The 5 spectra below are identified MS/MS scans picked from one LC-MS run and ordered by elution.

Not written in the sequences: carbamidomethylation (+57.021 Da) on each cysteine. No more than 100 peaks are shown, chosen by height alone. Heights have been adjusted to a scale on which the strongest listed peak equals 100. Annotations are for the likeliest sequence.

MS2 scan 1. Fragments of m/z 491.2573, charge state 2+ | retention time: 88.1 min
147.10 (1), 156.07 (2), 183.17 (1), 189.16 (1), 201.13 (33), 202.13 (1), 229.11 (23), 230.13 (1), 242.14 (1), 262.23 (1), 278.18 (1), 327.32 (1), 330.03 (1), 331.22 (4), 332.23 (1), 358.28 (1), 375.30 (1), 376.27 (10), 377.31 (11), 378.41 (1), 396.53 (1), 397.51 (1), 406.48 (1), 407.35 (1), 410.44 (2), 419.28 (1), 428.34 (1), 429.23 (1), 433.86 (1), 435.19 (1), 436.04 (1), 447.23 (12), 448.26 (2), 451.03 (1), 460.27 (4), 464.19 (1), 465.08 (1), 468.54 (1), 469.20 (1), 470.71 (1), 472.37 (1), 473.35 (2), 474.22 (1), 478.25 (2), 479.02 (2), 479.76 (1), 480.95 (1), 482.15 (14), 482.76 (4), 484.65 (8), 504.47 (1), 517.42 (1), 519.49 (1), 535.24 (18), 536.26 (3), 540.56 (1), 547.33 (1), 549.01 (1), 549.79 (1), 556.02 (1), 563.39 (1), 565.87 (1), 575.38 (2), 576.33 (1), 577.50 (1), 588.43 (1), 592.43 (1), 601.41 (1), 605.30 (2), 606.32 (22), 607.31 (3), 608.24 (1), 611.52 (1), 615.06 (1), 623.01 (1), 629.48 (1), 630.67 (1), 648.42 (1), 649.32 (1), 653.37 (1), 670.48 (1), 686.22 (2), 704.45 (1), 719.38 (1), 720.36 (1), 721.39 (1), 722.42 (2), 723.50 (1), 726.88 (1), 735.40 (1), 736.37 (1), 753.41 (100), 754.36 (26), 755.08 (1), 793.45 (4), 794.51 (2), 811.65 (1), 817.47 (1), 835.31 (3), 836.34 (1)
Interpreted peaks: y5+ = 535.24 | y6+ +A = 606.32 | y7+ +F = 753.41 | b2+ +DI = 229.11 | b3+ +F = 376.27 | b4+ +A = 447.23 | b8+ = 835.31 | y4-H2O+ = 460.27 | a2+ = 201.13 | y3+ or y7++ = 377.31 | p-H2O++ = 482.15 | b4+ isotope = 448.26 | y5+ isotope = 536.26 | y6+ isotope = 607.31 | y7+ isotope = 754.36 | b8+ isotope = 836.34
Assignment: DIFAGTVMK - 99%
Chemical formula: C44H72N10O13S
Share of listed intensity explained: 77%
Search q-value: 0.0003
Measured neutral mass: 980.500 Da
Order not shown by the fragments: D1-I2, G5-M8

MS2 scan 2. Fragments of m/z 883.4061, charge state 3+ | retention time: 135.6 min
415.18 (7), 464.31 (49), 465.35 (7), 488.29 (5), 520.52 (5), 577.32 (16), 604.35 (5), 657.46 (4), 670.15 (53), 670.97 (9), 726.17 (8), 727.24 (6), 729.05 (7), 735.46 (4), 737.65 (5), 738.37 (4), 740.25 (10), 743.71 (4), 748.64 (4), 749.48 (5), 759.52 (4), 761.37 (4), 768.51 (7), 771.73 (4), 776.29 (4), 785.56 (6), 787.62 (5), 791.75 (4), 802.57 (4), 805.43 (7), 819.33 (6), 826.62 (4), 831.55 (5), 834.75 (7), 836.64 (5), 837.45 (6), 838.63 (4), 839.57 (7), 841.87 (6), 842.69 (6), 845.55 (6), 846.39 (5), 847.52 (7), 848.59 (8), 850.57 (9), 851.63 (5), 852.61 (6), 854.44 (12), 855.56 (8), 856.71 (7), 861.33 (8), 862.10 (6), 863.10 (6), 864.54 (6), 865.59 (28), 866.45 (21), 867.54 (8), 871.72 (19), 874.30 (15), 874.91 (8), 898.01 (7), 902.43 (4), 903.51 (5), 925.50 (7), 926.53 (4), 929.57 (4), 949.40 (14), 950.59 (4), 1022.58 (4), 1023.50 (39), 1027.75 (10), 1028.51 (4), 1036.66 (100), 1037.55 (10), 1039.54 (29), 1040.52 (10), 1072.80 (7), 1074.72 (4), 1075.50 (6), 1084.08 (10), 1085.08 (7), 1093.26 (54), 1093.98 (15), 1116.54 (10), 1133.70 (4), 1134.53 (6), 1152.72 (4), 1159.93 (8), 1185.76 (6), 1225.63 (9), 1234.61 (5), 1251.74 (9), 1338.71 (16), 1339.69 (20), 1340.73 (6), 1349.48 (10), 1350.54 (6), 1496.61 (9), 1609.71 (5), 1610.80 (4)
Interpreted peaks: y4+ = 464.31 | y5+ +L = 577.32 | y7+ +NY = 854.44 | y8+ +A = 925.50 | y9+ +N = 1039.54 | y10+ +I = 1152.72 | y15++ = 850.57 | b5+ = 604.35 | b8+ +DDD = 949.40 | b11+ +PST = 1234.61 | b12+ +D = 1349.48 | b13+ +F = 1496.61 | b14+ +I = 1609.71 | b14++ = 805.43 | b18++ = 1036.66 | b19++ +L = 1093.26 | b22++ +PGY = 1251.74 | y7-NH3+ = 837.45 | b19-H2O++ = 1084.08 | y4+ isotope = 465.35 | y7-NH3+ isotope = 838.63 | y7+ isotope = 855.56 | y8+ isotope = 926.53 | b8+ isotope = 950.59 | y9+ isotope = 1040.52 | b12+ isotope = 1350.54 | b14+ isotope = 1610.80
Assignment: LM[Oxidation]LTEDDDPSTDFINANYLPGYK - 99%
Chemical formula: C117H174N26O42S
Share of listed intensity explained: 40%
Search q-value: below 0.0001
Measured neutral mass: 2647.196 Da
Order not shown by the fragments: L1-E5, P9-T11, N17-Y18, P20-Y22

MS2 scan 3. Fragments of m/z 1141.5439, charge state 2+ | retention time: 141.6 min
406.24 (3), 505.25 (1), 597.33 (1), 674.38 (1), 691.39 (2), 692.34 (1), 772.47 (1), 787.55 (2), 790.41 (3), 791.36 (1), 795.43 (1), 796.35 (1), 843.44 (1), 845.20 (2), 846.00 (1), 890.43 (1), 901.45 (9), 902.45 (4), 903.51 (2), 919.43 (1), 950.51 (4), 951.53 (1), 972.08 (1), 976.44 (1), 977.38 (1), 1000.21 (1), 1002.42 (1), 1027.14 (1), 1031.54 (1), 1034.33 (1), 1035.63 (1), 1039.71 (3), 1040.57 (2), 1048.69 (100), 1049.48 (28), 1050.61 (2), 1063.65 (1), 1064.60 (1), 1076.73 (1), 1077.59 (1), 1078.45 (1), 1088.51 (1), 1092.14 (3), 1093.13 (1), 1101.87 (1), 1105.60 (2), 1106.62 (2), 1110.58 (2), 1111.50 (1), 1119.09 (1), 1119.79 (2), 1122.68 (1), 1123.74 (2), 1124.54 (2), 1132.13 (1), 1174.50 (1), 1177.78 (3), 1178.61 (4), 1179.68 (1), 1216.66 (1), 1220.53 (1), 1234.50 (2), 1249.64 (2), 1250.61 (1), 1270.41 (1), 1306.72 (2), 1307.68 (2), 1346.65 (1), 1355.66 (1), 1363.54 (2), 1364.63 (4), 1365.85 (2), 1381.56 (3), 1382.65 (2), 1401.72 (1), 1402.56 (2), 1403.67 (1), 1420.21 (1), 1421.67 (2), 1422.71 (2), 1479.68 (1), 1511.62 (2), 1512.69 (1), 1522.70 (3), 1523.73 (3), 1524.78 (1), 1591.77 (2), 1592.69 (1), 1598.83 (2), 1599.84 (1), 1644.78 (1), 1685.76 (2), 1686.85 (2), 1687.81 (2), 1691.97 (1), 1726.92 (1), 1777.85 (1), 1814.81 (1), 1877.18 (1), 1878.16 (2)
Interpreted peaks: y4+ = 406.24 | y8+ = 901.45 | y10+ +EF = 1177.78 | y11+ +E = 1306.72 | y13+ +TD = 1522.70 | y19++ = 1092.14 | b11+ = 1234.50 | b12+ +F = 1381.56 | b14+ +PL = 1591.77 | b12-NH3+ = 1364.63 | y9+ or y18++ = 1048.69 | y8+ isotope = 902.45 | b12+ isotope = 1382.65 | y13+ isotope = 1523.73 | b14+ isotope = 1592.69
Assignment: VSPGQQYTDEEFPLWVAMGK - 99%
Chemical formula: C104H152N24O32S
Share of listed intensity explained: 49%
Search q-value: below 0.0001
Measured neutral mass: 2281.073 Da
Order not shown by the fragments: S2-Y7, T8-D9, P13-L14, W15-V16, A17-K20

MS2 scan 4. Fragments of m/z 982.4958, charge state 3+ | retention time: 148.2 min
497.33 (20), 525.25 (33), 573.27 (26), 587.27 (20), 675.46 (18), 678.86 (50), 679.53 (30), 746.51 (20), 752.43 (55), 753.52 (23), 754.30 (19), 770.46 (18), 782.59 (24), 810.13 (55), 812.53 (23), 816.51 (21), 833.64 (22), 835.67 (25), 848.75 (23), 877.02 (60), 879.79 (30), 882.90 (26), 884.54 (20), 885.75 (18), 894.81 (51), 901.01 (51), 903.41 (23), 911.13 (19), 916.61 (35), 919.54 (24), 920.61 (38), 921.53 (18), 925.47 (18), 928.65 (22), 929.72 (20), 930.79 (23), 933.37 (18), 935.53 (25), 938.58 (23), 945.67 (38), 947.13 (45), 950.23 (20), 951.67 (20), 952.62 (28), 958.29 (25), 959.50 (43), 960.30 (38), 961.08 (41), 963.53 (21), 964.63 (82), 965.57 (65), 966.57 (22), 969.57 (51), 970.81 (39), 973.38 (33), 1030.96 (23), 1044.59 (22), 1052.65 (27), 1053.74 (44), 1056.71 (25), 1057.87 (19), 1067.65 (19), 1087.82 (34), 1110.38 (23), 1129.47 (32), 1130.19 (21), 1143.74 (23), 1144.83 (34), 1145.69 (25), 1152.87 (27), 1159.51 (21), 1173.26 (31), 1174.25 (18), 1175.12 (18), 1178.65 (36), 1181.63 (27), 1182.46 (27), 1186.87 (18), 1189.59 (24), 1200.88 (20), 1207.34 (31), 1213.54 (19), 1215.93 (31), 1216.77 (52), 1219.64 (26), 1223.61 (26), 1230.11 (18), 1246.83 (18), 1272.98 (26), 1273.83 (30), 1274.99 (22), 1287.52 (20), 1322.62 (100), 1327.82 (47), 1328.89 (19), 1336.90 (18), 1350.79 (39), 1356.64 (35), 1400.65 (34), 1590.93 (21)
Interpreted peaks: y6+ = 675.46 | y7+ +A = 746.51 | y8+ +S = 833.64 | y9+ +S = 920.61 | y13+ = 1356.64 | y14++ +F = 752.43 | y15++ +D = 810.13 | y18++ +GTI = 945.67 | y20++ +ES = 1053.74 | y21++ +L = 1110.38 | y22++ +V = 1159.51 | y23++ +Q = 1223.61 | b9+ = 969.57 | b10+ +S = 1056.71 | b13+ +GTI = 1327.82 | b17++ = 901.01 | b27++ = 1400.65 | y5-H2O+ = 497.33 | b9-H2O+ = 951.67 | b9-NH3+ = 952.62 | b23-H2O++ = 1207.34 | y9+ isotope = 921.53 | b10+ isotope = 1057.87 | b13+ isotope = 1328.89
Assignment: FVPGVQVLESGTIDFPNPQSSACSPLAK - 99%
Chemical formula: C131H205N33O42S
Share of listed intensity explained: 26%
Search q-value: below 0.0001
Measured neutral mass: 2944.466 Da
Order not shown by the fragments: F1-V5, G11-I13, P16-N17, P18-Q19, C23-A27

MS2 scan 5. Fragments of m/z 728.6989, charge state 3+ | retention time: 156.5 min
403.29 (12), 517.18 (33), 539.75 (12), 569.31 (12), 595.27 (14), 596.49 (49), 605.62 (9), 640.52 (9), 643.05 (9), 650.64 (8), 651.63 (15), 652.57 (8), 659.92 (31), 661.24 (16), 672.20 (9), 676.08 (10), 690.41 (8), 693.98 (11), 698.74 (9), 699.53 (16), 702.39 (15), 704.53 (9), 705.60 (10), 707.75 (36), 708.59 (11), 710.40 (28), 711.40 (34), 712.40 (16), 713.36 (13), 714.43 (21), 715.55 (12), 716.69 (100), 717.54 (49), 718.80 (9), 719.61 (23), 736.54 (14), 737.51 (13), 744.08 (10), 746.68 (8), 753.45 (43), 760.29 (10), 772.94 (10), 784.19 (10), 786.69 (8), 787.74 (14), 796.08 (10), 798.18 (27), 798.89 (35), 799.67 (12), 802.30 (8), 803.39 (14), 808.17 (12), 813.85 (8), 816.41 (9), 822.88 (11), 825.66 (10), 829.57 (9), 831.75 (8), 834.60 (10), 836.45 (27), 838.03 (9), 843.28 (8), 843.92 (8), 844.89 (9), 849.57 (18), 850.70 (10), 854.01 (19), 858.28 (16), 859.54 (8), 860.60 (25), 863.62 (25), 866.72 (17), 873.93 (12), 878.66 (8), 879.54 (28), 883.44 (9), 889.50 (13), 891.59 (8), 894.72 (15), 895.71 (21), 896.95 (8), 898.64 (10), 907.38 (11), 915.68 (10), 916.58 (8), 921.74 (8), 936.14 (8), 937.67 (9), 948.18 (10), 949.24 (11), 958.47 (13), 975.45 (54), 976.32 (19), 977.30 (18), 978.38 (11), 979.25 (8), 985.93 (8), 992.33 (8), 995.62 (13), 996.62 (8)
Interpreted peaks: y3+ +NNR = 403.29 | y4+ +N = 517.18 | y8+ = 975.45 | y10++ +TI = 595.27 | y11++ +E = 659.92 | y12++ +I = 716.69 | y13++ +I = 772.94 | y17++ = 985.93 | b5+ = 569.31 | b6+ +A = 640.52 | b7+ +I = 753.45 | b9+ +IE = 995.62 | b15++ = 834.60 | b16++ +N = 891.59 | b11-H2O++ = 596.49 | b13-H2O++ = 711.40 | y8+ isotope = 976.32 | b9+ isotope = 996.62
Assignment: VNNLQAIIETIDDDLNNNR - 99%
Chemical formula: C90H150N28O35
Share of listed intensity explained: 30%
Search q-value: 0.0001
Measured neutral mass: 2183.075 Da
Order not shown by the fragments: V1-N2, N3-Q5, T10-I11, D12-L15, N17-R19

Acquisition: This sample is of Magallana gigas origin. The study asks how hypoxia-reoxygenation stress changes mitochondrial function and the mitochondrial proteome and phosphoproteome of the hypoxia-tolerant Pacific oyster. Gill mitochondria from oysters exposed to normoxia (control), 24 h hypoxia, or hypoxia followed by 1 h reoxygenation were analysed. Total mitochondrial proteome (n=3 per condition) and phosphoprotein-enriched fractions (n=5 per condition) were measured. Experimental condition: material: gill mitochondria; extract: phosphoprotein-enriched mitochondrial proteins. Enzyme: trypsin. Fragmentation mode: CID. Fragment masses are of low resolution, good to about 0.5 m/z.